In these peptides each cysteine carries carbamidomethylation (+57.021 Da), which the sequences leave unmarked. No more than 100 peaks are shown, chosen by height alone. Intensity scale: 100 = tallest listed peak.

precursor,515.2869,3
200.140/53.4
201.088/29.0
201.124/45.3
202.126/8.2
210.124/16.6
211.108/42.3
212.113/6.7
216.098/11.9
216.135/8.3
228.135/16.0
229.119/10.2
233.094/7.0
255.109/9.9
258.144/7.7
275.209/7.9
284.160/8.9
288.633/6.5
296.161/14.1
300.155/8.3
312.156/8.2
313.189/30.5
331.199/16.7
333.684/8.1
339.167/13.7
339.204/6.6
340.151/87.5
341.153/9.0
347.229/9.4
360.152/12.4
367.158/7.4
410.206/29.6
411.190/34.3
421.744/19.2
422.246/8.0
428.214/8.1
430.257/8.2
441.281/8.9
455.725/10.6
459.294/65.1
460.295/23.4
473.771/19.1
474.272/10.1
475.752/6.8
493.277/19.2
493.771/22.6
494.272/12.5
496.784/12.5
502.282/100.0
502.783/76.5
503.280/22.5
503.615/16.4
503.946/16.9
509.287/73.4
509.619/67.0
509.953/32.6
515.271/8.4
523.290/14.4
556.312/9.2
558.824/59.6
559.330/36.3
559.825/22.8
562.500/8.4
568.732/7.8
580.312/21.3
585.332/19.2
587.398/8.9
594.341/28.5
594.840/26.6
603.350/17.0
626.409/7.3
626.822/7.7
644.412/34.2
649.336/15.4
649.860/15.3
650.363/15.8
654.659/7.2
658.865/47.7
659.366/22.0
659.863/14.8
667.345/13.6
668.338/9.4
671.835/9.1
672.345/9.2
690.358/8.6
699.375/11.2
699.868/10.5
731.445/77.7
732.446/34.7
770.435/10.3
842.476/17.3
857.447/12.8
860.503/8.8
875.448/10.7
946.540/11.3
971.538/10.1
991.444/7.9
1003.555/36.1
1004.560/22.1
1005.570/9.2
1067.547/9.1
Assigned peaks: 275.209 is y2 +KK | 459.294 is y4 +PS | 644.412 is y6 +GK | 731.445 is y7 +S | 430.257 is y8++ +Q | 946.540 is y9 +S | 473.771 is y9++ | 1003.555 is y10 +G | 502.282 is y10++ | 558.824 is y11++ +L | 594.341 is y12++ +A | 658.865 is y13++ +E | 228.135 is b2 +QV | 428.214 is b4 +EA | 699.375 is b14++ | 441.281 is y4-H2O | 842.476 is y8-NH3 | 421.744 is y8-NH3++ | 493.277 is y10-H2O++ | 493.771 is y10-NH3++ | 585.332 is y12-H2O++ | 649.860 is y13-H2O++ | 210.124 is b2-H2O | 211.108 is b2-NH3 | 339.167 is b3-H2O | 340.151 is b3-NH3 | 410.206 is b4-H2O | 411.190 is b4-NH3 | 523.290 is b5-H2O | 580.312 is b6-H2O | 667.345 is b7-H2O | 1067.547 is b11-H2O | 626.822 is b13-NH3++ | 200.140 is a2 | 509.287 is precursor-H2O+++ | 201.088 is EA internal | 201.124 is VE-CO internal | 216.098 is SQ internal | 216.135 is SK internal | 229.119 is VE internal | 258.144 is LGS internal | 300.155 is VEA internal | 313.189 is KPS internal | 360.152 is GSQS internal | 202.126 is VE-CO internal 13C | 212.113 is b2-NH3 13C | 341.153 is b3-NH3 13C | 422.246 is y8-NH3++ 13C | 460.295 is y4 13C | 474.272 is y9++ 13C | 494.272 is y10-NH3++ 13C | 502.783 is y10++ 13C | 503.280 is y10++ 13C2 | 509.619 is precursor-H2O+++ 13C | 509.953 is precursor-H2O+++ 13C2 | 559.330 is y11++ 13C | 594.840 is y12++ 13C | 650.363 is y13-H2O++ 13C | 659.366 is y13++ 13C | 659.863 is y13++ 13C2 | 732.446 is y7 13C | 1004.560 is y10 13C | 1005.570 is y10 13C2
First choice: QVEALGSQSGKPSKK - very high, 99%
Molecular formula: C65H114N20O23; Calculated monoisotopic mass: 1542.8366 Da; Backbone bonds with an ion: 11 of 14; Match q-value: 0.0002; Source protein: Peptidyl-prolyl cis-trans isomerase (Ppil, A0A3G1T1D0); Organism: Galleria mellonella; Order taken from the database: Q1-V2, G10-K11, P12-S13

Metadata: The sample was sourced from Galleria mellonella. The study asks whether wax worm (Galleria mellonella larva) saliva and its enzymes oxidize and depolymerize polyethylene. Saliva proteins were profiled by shotgun proteomics, and fractions from size exclusion and ion exchange chromatography were analysed to narrow down candidate oxidases. The sample: material: saliva; time: larva; medium: beeswax. Digestion: trypsin. Instrument for these spectra: Q Exactive HF.